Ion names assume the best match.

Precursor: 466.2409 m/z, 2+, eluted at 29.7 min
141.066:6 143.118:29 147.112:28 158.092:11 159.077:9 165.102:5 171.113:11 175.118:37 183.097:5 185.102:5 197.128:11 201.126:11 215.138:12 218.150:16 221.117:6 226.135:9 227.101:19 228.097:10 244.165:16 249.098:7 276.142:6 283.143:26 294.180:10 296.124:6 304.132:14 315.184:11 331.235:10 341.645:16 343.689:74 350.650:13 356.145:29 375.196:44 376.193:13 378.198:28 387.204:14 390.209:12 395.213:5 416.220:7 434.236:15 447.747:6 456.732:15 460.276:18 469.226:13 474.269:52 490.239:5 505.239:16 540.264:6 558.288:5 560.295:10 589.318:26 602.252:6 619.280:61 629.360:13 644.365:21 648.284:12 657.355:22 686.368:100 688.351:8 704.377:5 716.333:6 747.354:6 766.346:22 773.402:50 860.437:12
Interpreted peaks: 147.112 y1; 218.150 y2; 331.235 y3; 460.276 y4; 589.318 y5; 686.368 y6; 343.689 y6^2+; 773.402 y7; 387.204 y7^2+; 860.437 y8; 159.077 b2; 201.126 y2-17; 378.198 y7-18^2+; 141.066 b2-18; 228.097 b3-18; 356.145 PEE internal; 469.226 PEEI internal; 540.264 PEEIA internal
Shortlist:
- ASSPEEIAK: 99%
Theoretical neutral mass: 930.4658 Da
Explained intensity: 41%
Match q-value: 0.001
Termini: one end was not made by the enzyme
Residues the ladder does not order: none

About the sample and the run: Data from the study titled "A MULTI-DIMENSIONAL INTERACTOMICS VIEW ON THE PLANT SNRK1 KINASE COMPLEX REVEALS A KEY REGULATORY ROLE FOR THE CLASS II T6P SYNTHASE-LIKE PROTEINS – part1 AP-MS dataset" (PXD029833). Material from Arabidopsis thaliana was analysed. Enzymatic digestion was performed using trypsin.